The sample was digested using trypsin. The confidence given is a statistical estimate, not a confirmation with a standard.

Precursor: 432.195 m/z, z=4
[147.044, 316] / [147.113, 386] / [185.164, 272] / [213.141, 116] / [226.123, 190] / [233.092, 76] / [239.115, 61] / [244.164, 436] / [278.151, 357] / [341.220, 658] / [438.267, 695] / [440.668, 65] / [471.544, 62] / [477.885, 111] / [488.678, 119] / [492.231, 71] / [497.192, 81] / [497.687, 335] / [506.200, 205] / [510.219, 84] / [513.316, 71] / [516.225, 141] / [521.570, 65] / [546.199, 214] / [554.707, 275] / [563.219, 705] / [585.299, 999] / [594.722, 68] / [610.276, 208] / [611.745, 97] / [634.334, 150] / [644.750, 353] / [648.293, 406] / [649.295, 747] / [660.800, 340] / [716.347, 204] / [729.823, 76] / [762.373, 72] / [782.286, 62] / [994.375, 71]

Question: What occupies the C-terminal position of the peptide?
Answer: Residue: lysine (K).

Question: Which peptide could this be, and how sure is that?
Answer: YNQTHYDHDNPPPK (99%)

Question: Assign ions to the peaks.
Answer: y1 (147.113) | y2 (244.164) | y3 (341.220) | y4 (438.267) | y13+++ (521.570) | y10++ (610.276) | b10++ (644.750) | y11++ (660.800)

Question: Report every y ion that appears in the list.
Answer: y1, y2, y3, y4, y10, y11 and y13.